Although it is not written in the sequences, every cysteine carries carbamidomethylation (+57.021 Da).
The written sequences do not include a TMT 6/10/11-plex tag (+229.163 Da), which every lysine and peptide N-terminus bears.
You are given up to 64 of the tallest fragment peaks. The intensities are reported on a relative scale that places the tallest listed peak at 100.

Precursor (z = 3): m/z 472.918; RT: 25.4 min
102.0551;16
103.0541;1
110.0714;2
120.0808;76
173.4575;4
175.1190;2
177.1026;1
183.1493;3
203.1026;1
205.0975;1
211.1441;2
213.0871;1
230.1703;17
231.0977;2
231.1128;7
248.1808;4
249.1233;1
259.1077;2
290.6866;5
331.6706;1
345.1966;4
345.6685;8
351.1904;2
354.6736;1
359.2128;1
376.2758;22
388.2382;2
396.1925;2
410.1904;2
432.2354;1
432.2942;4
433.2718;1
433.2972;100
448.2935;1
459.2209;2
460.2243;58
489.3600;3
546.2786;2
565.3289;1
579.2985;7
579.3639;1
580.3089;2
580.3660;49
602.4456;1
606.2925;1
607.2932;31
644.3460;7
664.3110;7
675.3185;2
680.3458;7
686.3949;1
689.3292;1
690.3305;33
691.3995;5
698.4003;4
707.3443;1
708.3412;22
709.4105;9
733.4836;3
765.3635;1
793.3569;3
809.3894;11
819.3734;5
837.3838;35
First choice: DDFTEFGK
Confidence in the match: 99%
Mods: only the fixed ones | Molecular formula: C59[13C]8H99N11[15N]2O20 | Calculated mass: 1415.7338 Da | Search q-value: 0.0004 | Source protein: Eukaryotic translation initiation factor 3 subunit J (EIF3J, O75822) | Position in protein: 154-161 | Protein's organism: Homo sapiens | Order not shown by the fragments: none
Interpreted peaks:
376.2758,y1
433.2972,y2
580.3660,y3
290.6866,y3++
709.4105,y4
345.1966,b1
460.2243,b2
607.2932,b3
708.3412,b4
837.3838,b5
691.3995,y4-H2O
690.3305,b4-H2O
819.3734,b5-H2O
579.2985,a3
680.3458,a4
809.3894,a5
177.1026,internal-FG-CO
203.1026,internal-TE-CO
205.0975,internal-FG
213.0871,internal-TE-H2O
231.0977,internal-TE
231.1128,internal-FT-H2O
249.1233,internal-FT
102.0551,E immonium
120.0808,F immonium
230.1703,tag ion

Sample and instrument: Biological source: Homo sapiens. Recorded for this sample: material: sperm from semen; clinical group: normal. The proteins were cleaved with trypsin. Acquisition details: instrument Orbitrap Fusion, fragmentation HCD.